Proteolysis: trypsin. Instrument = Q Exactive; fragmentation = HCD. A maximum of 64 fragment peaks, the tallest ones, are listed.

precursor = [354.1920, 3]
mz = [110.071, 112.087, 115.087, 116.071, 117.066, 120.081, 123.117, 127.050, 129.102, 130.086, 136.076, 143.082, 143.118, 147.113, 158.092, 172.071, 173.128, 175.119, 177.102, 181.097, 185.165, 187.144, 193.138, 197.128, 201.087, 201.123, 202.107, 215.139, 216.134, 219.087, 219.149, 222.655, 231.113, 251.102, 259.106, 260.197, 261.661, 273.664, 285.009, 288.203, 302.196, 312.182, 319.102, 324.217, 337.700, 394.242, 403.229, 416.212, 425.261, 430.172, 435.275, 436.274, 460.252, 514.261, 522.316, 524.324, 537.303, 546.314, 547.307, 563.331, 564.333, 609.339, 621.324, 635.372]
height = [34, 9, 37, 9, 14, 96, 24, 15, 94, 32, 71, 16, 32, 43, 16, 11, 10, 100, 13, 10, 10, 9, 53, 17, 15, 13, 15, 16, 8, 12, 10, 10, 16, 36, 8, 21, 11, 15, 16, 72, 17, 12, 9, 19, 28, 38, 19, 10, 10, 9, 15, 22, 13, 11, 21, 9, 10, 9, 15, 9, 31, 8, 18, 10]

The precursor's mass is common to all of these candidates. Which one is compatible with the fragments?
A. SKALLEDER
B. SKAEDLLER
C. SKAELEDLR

Choice C (SKAELEDLR). For the b and y ions, the match counts are 2 for A, 3 for B and 5 for C.

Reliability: 0.98
Ion assignments:
175.119,y(1)
288.203,y(2)
403.229,y(3)
216.134,b(2)
416.212,b(4)
158.092,y(1)-NH3
514.261,y(4)-H2O
112.087,Imm-R-NH3